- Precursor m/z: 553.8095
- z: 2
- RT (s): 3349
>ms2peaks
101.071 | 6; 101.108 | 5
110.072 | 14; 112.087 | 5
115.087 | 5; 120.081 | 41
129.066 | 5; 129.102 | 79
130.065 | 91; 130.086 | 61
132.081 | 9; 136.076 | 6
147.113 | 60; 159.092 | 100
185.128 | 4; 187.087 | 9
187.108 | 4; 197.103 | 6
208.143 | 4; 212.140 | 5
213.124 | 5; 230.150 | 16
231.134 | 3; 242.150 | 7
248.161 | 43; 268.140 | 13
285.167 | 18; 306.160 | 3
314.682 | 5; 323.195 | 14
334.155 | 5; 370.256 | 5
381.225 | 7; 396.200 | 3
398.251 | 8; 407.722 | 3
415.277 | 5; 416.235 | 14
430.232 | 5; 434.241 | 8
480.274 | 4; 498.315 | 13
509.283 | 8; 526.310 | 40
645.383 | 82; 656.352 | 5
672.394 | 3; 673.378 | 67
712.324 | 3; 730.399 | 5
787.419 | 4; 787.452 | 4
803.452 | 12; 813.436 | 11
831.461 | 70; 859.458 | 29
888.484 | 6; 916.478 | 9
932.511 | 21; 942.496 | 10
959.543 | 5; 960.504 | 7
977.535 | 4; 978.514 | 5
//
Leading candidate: AGRLQFWTK (confidence 0.99)
Molecular formula: C52H79N15O12
Error: +1.1 ppm
Backbone bonds with an ion: 7 of 8
Order not fixed by the main ion series: A1-G2
Ions assigned:
  147.113 y1
  248.161 y2
  434.241 y3
  129.066 b2
  285.167 b3
  398.251 b4
  526.310 b5
  673.378 b6
  859.458 b7
  430.232 b7++
  960.504 b8
  129.102 y1-H2O
  130.086 y1-NH3
  230.150 y2-H2O
  231.134 y2-NH3
  268.140 b3-NH3
  381.225 b4-NH3
  509.283 b5-NH3
  656.352 b6-NH3
  942.496 b8-H2O
  101.071 a2
  370.256 a4
  498.315 a5
  645.383 a6
  831.461 a7
  932.511 a8
  242.150 internal LQ
  306.160 internal FW-CO
  334.155 internal FW
  101.108 Imm-K
  112.087 Imm-R-NH3
  120.081 Imm-F
  159.092 Imm-W

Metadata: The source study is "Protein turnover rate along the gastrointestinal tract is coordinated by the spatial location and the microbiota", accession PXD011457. Source species: Mus musculus. The sample: fraction: SAX fraction pH 11. Proteolysis: trypsin. Tandem mass spectra were obtained by HCD.